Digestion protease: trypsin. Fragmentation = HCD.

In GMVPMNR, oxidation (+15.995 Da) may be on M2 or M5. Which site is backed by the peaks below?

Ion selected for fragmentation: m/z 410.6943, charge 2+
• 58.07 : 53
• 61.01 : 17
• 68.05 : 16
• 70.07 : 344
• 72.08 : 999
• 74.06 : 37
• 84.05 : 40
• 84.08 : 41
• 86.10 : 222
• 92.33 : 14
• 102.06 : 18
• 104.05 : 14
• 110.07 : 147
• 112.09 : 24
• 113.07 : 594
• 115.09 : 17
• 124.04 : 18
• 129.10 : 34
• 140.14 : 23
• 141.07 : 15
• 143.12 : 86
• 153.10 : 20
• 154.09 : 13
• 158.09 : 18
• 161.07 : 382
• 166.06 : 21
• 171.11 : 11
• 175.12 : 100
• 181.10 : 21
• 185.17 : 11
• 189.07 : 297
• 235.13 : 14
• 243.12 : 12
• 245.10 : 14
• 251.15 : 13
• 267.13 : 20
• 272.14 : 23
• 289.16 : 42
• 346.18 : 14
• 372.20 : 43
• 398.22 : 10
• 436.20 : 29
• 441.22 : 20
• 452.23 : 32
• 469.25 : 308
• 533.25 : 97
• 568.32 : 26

M5 bears the modification, and the peptide is GMVPM[Oxidation]NR. There is a fit between b2 at 189.07, y3 at 436.20 and y4 at 533.25 and M5, and none between b2 at 189.07, y3 at 436.20 and y4 at 533.25 and M2.

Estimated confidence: 99%
Ions assigned: imm P (70.07); imm V (72.08); imm M (104.05); imm R-NH3 (112.09); y1-NH3 (158.09); a2 (161.07); y1 (175.12); b2 (189.07); int. PM[Oxidation] (245.10); y4++ (267.13); y2-NH3 (272.14); y2 (289.16); y3-CH4SO (372.20); y3 (436.20); y4-CH4SO (469.25); y4 (533.25); y5-CH4SO (568.32)